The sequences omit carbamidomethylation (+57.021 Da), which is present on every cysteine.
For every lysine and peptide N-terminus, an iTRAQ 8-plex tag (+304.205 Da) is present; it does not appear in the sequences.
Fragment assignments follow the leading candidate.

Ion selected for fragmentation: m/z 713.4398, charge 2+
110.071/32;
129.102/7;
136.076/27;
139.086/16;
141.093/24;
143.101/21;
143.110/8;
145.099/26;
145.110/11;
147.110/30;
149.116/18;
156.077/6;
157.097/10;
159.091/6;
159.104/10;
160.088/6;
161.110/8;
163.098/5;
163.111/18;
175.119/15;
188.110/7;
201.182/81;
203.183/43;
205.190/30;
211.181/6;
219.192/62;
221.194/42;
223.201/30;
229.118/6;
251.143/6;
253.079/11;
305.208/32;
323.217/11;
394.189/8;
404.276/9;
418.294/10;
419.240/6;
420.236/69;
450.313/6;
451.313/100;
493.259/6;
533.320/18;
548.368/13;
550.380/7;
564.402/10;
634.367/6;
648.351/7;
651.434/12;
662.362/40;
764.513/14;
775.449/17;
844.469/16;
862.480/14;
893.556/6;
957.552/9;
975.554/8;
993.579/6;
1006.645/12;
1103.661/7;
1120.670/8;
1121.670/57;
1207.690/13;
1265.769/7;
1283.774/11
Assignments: 451.313 y1+, 564.402 y2+, 651.434 y3+, 764.513 y4+, 893.556 y5+, 1006.645 y6+, 420.236 b1+, 533.320 b2+, 662.362 b3+, 775.449 b4+, 862.480 b5+, 975.554 b6+, 844.469 b5-H2O+, 957.552 b6-H2O+, 634.367 a3+
Best candidate: DLELSLK - 0.90; alternatively DLELSIK - 0.10
I/L variants: identical fragment masses.
PTMs: only the fixed ones
Monoisotopic mass: 1424.8700 Da
Bonds covered: 6 of 6
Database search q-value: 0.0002
Measured neutral mass: 1424.865 Da

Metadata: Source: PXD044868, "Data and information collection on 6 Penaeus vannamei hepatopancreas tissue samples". The sample derives from Penaeus vannamei. Experimental condition: material: hepatopancreas; treatment: white spot syndrome virus infection; time: 12 h post infection. Proteolysis: trypsin. Spectra from Q Exactive HF.